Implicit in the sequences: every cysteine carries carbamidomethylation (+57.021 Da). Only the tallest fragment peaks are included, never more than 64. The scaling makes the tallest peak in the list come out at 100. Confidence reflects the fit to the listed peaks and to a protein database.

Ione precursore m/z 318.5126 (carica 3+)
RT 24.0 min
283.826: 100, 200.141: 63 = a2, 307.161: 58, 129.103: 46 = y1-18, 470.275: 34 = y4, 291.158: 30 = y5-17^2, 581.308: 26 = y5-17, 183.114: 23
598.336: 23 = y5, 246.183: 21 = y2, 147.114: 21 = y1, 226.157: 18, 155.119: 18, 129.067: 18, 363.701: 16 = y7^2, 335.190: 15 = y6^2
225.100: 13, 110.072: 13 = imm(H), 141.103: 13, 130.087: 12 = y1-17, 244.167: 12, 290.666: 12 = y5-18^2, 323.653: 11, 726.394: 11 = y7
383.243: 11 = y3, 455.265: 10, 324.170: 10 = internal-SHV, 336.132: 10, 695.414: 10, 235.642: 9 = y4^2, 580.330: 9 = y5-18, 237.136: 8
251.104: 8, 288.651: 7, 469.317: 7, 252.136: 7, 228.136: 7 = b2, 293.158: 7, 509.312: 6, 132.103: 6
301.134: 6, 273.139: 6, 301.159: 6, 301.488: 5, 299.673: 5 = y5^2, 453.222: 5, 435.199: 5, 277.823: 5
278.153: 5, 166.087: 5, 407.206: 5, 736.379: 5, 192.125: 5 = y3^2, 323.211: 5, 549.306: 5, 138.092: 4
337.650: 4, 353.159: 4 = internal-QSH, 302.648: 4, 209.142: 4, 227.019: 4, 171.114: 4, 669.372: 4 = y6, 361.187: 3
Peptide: NLGAQSHVK (99%)
PTMs: none
Error: +7.3 ppm
Matched intensity: 47%
Order not shown by the fragments: N1-L2

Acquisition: The sample derives from Homo sapiens. Ions fragmented via HCD.